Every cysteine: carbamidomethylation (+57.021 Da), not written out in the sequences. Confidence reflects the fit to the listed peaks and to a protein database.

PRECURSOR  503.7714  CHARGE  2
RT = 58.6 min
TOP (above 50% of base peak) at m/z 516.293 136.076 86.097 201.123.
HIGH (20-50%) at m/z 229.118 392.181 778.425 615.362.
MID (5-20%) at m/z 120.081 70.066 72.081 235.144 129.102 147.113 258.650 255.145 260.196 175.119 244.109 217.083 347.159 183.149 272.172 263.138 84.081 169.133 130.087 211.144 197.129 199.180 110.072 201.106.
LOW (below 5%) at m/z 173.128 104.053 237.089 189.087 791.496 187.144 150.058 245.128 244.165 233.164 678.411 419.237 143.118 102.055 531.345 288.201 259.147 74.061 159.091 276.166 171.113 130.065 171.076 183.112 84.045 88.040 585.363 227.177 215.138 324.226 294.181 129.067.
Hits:
1. DLYVPFPR (99%)
Modifications: none; Error: -0.1 ppm; Explained intensity: 74%; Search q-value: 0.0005; Measured neutral mass: 1005.528 Da; Order not shown by the fragments: D1-L2
What each peak is:
immonium P 70.066
immonium V 72.081
immonium L/I 86.097
a1+ 88.040
immonium F 120.081
immonium Y 136.076
internal VP-CO 169.133
y1+ 175.119
internal VP 197.129
a2+ 201.123
b2+ 229.118
internal YV-CO 235.144
internal PF 245.128
y2-NH3+ 255.145
y4++ 258.650
internal YV 263.138
y2+ 272.172
b3+ 392.181
y3+ 419.237
y4+ 516.293
y5+ 615.362
y6+ 778.425

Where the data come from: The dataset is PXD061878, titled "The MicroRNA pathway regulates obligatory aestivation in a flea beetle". The sample was obtained from Psylliodes chrysocephalus. Whole bodies of four females pooled, urea/thiourea extraction, chloroform/methanol precipitation, trypsin digestion in RapiGest, C18 StageTip cleanup; nano-LC reversed phase on Q Exactive HF, data-dependent top-10 HCD, label-free quantification in MaxQuant. For digestion, trypsin was used. The technique used to fragment the peptides was HCD.